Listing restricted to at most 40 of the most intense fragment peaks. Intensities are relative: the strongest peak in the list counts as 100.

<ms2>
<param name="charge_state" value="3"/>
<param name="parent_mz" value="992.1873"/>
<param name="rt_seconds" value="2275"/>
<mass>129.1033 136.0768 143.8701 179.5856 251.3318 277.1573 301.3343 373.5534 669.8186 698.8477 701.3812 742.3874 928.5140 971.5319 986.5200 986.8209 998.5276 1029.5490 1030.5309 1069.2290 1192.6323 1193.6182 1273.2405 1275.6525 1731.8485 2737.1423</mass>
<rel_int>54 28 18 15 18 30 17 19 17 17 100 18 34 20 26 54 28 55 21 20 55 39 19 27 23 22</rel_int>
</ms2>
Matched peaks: 701.38: y7; 928.51: y9; 1029.55: y10; 1192.63: y11; 277.16: b2; 742.39: b12^2+; 986.52: parent-17^3+; 136.08: Imm-Y
Sequences that fit:
1. YLYQVDALKYEPVTVYTNLPVAGAMR, probability 60%
Neutral mass: 2973.540 Da

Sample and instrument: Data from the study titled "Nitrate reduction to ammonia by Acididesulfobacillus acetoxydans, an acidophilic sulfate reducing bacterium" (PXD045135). Sample: Acididesulfobacillus acetoxydans. Sample conditions: strain: DSM 29876; material: cells; medium: anoxic basal medium with glycerol and yeast extract; time: mid-exponential phase; treatment: nitrate as electron acceptor (20 mM nitrate). Digestion: trypsin. Which instrument and fragmentation? Orbitrap Exploris 480 and HCD.